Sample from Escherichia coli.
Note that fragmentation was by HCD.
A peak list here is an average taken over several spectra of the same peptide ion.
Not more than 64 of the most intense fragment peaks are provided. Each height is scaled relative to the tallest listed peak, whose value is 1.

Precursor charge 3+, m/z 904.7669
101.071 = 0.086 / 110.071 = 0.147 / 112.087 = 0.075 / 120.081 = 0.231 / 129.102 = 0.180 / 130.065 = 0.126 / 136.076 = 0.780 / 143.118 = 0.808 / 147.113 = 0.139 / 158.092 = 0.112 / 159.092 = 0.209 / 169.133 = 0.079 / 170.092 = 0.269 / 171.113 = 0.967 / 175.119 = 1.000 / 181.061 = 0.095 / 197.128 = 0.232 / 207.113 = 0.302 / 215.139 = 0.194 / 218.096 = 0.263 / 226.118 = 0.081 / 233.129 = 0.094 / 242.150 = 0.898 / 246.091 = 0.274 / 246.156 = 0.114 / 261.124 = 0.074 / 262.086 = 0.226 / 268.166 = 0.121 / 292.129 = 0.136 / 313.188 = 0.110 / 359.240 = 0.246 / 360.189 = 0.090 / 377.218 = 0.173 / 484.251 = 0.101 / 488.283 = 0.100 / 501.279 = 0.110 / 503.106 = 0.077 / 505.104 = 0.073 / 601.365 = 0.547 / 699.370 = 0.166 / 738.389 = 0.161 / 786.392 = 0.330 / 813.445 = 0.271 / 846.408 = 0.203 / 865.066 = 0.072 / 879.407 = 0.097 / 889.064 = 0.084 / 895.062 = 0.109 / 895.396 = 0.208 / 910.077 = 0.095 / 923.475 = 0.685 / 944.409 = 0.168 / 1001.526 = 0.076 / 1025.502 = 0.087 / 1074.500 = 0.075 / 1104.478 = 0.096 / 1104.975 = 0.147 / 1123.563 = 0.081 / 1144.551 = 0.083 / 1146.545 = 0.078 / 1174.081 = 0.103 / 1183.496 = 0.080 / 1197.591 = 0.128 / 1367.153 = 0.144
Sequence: GLAYAPYADLVWC(+58.01)ETSTPDLELAR (probable)
Modified residues: carboxymethylation on C13
Formula: C122H182N28O40S
Theoretical neutral mass: 2711.2789 Da
Share of listed intensity explained: 47%
Backbone bonds with an ion: 9 of 23
Taxon: Escherichia coli
Peak labels:
101.071 = 0.086 n/a / 110.071 = 0.147 n/a / 112.087 = 0.075 imm R-NH3 / 120.081 = 0.231 n/a / 129.102 = 0.180 n/a / 130.065 = 0.126 n/a / 136.076 = 0.780 imm Y / 143.118 = 0.808 a2 / 147.113 = 0.139 n/a / 158.092 = 0.112 y1-NH3 / 159.092 = 0.209 imm W / 169.133 = 0.079 n/a / 170.092 = 0.269 n/a / 171.113 = 0.967 b2 / 175.119 = 1.000 y1 / 181.061 = 0.095 n/a / 197.128 = 0.232 n/a / 207.113 = 0.302 n/a / 215.139 = 0.194 n/a / 218.096 = 0.263 n/a / 226.118 = 0.081 n/a / 233.129 = 0.094 internal-PY-CO / 242.150 = 0.898 b3 / 246.091 = 0.274 n/a / 246.156 = 0.114 y2 / 261.124 = 0.074 internal-PY / 262.086 = 0.226 n/a / 268.166 = 0.121 n/a / 292.129 = 0.136 n/a / 313.188 = 0.110 n/a / 359.240 = 0.246 y3 / 360.189 = 0.090 n/a / 377.218 = 0.173 n/a / 484.251 = 0.101 n/a / 488.283 = 0.100 y4 / 501.279 = 0.110 n/a / 503.106 = 0.077 n/a / 505.104 = 0.073 n/a / 601.365 = 0.547 y5 / 699.370 = 0.166 y6-NH3 / 738.389 = 0.161 n/a / 786.392 = 0.330 n/a / 813.445 = 0.271 y7 / 846.408 = 0.203 n/a / 865.066 = 0.072 n/a / 879.407 = 0.097 n/a / 889.064 = 0.084 n/a / 895.062 = 0.109 n/a / 895.396 = 0.208 n/a / 910.077 = 0.095 n/a / 923.475 = 0.685 n/a / 944.409 = 0.168 n/a / 1001.526 = 0.076 y9 / 1025.502 = 0.087 n/a / 1074.500 = 0.075 n/a / 1104.478 = 0.096 n/a / 1104.975 = 0.147 n/a / 1123.563 = 0.081 n/a / 1144.551 = 0.083 n/a / 1146.545 = 0.078 n/a / 1174.081 = 0.103 n/a / 1183.496 = 0.080 n/a / 1197.591 = 0.128 n/a / 1367.153 = 0.144 n/a